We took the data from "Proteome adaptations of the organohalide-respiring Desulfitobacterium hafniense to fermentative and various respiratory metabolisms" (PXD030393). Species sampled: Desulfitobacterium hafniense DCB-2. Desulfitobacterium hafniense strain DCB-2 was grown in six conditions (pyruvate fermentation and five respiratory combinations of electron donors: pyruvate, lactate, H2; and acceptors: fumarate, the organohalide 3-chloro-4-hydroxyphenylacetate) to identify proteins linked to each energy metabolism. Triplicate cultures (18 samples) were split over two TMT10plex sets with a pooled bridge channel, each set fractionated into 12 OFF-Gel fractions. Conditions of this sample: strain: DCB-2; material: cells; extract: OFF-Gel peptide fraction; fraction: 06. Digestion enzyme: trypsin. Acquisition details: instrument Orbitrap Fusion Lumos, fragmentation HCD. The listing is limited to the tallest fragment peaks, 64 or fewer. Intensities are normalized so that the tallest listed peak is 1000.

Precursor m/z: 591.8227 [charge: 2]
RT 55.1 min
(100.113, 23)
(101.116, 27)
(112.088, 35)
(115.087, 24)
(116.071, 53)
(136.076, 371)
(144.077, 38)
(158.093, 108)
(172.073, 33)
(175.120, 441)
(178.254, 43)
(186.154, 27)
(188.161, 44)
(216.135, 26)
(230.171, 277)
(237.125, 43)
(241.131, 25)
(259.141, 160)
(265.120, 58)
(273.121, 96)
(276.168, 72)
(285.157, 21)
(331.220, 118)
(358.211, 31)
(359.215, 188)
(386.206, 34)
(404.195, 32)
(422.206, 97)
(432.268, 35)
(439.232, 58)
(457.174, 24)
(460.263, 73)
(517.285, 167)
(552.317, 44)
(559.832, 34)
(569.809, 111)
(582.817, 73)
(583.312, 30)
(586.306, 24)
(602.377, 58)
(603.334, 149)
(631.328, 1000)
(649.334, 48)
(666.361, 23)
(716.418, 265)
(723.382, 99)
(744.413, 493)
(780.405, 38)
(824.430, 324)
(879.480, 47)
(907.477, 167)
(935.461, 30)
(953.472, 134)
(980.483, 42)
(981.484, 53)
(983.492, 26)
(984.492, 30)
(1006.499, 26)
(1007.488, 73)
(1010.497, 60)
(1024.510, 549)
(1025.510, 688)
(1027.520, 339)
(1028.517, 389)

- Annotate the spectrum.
  y(1)+ = 175.120, y(2)+ = 276.168, y(3)+ = 439.232, y(4)+ = 552.317, y(5)+ = 666.361, y(6)+ = 723.382, y(7)+ = 824.430, b(1)+ = 359.215, b(2)+ = 460.263, b(3)+ = 517.285, b(4)+ = 631.328, b(5)+ = 744.413, b(6)+ = 907.477, y(1)-NH3+ = 158.093, y(2)-NH3+ = 259.141, y(3)-NH3+ = 422.206, y(5)-NH3+ = 649.334, a(1)+ = 331.220, a(2)+ = 432.268, a(4)+ = 603.334, a(5)+ = 716.418, a(6)+ = 879.480, precursor-H2O++ = 582.817, precursor-NH3++ = 583.312, internal GN-CO = 144.077, internal GN = 172.073, internal YT-CO = 237.125, internal YT = 265.120, internal TGN = 273.121, internal GNI = 285.157, internal TGNI = 386.206, immonium R-NH3 = 112.088, immonium Y = 136.076, intact tag = 230.171

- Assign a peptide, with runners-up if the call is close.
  {"[TMT6plex]-ETGNIYTR": 0.99}

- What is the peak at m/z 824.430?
  What appears at m/z 824.430 is y(7)+, namely the last 7 residues (TGNIYTR), charge 1+.

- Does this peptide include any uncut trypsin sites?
  Missed cleavages: none.